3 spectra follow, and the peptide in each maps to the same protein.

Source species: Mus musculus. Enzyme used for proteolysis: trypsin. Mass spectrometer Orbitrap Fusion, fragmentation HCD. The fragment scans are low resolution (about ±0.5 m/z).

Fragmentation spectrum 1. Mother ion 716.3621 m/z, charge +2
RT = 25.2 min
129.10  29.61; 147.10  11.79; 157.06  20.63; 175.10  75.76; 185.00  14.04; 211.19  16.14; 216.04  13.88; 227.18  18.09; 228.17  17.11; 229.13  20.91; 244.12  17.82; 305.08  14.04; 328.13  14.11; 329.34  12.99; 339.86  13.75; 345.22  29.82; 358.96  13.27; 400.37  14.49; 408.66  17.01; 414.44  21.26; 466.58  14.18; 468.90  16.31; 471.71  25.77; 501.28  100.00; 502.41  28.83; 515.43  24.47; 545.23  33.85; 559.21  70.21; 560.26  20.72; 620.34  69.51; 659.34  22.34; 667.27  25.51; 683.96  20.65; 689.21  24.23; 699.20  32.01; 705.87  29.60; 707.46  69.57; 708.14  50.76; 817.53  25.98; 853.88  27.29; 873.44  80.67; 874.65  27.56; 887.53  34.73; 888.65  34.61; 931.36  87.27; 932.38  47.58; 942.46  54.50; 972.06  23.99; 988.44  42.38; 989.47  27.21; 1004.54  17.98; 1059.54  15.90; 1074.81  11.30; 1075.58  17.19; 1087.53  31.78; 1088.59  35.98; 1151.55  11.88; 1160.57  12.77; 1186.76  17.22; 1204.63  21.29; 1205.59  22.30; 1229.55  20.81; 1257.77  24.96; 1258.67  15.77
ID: ARSEDSGLDGVVAR [confident]
Annotated peaks: 501.28 = y5; 931.36 = b9; 873.44 = y9; 175.10 = y1; 559.21 = b5; 707.46 = prec-18^2; 708.14 = prec-17^2; 932.38 = b9 13C; 988.44 = y10; 1087.53 = b11; 345.22 = y3; 502.41 = y5 13C; 989.47 = y10 13C; 1204.63 = y12; 229.13 = y2-17; 1229.55 = a13; 560.26 = b5 13C; 157.06 = y1-18; 408.66 = b8^2; 211.19 = b2-17; 328.13 = y3-17

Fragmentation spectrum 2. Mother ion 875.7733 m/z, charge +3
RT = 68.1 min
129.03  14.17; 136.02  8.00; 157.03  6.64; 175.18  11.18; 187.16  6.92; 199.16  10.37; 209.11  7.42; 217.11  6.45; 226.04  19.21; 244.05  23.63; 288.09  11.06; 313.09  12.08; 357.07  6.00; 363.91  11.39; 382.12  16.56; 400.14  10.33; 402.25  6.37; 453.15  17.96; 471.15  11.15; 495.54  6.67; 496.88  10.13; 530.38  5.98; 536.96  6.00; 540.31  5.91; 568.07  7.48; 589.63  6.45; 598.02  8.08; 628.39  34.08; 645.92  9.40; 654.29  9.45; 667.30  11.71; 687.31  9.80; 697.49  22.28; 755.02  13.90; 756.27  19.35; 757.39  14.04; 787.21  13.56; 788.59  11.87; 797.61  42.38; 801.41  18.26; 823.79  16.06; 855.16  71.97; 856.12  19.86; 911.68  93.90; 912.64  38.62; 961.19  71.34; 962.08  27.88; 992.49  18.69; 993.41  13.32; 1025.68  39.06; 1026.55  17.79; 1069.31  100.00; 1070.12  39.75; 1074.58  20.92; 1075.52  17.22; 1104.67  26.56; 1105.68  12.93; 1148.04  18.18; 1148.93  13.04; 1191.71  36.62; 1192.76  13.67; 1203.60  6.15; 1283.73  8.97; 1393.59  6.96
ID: ENSSASEVLDSLSQSVHVKPENLR [confident]
Annotated peaks: 1069.31 = y19^2; 911.68 = y16^2; 855.16 = y15^2; 961.19 = y17^2; 797.61 = y14^2; 1025.68 = y18^2; 1191.71 = y22^2; 628.39 = y5; 1104.67 = y20^2; 244.05 = b2; 697.49 = y12^2; 1074.58 = y9-17; 756.27 = y6; 226.04 = b2-18; 992.49 = y8; 1148.04 = y21^2; 1075.52 = y9-17 13C; 787.21 = b8-17; 993.41 = y8 13C; 313.09 = b3-18; 175.18 = y1; 471.15 = b5-18; 288.09 = y2; 400.14 = b4-18; 496.88 = y8^2; 687.31 = b7-18; 1393.59 = y12; 157.03 = y1-18; 589.63 = y10^2; 402.25 = y3

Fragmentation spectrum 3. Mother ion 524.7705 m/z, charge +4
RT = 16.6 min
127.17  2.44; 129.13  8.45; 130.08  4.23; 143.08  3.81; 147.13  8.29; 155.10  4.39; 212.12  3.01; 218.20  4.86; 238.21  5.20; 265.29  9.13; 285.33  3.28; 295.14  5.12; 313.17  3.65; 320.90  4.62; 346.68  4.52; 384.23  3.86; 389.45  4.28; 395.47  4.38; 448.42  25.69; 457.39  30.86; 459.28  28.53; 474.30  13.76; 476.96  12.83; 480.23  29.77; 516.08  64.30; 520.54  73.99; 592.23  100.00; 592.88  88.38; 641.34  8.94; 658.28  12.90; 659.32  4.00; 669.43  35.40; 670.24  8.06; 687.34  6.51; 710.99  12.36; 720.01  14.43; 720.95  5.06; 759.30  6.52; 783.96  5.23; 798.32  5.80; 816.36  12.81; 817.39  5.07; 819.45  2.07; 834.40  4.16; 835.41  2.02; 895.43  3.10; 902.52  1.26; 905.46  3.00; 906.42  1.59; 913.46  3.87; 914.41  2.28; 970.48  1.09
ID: RAQGRGEVGSGAGPGTQAGPSAK [confident]
Annotated peaks: 592.23 = b13^2; 520.54 = prec-18^4; 669.43 = b15^2; 457.39 = y10^2; 480.23 = b16^3; 459.28 = y5; 720.01 = b16^2; 658.28 = y7; 476.96 = y11-18^2; 816.36 = y9; 710.99 = b16-18^2; 129.13 = a1 or y1-18; 147.13 = y1; 759.30 = y8; 798.32 = y9-18; 783.96 = b17^2; 817.39 = y9 13C; 218.20 = y2; 659.32 = y7 13C; 913.46 = y10; 384.23 = y4-18; 285.33 = b5^2; 895.43 = y10-18; 914.41 = y10 13C; 819.45 = b18^2; 970.48 = y11

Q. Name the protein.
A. Ubiquitin carboxyl-terminal hydrolase 19 (Usp19, Q3UJD6).

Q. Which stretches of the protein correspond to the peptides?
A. RAQGRGEVGSGAGPGTQAGPSAK (184-206), ARSEDSGLDGVVAR (474-487), ENSSASEVLDSLSQSVHVKPENLR (748-771).

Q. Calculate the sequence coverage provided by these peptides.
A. A total of 61 of 1360 residues (4%).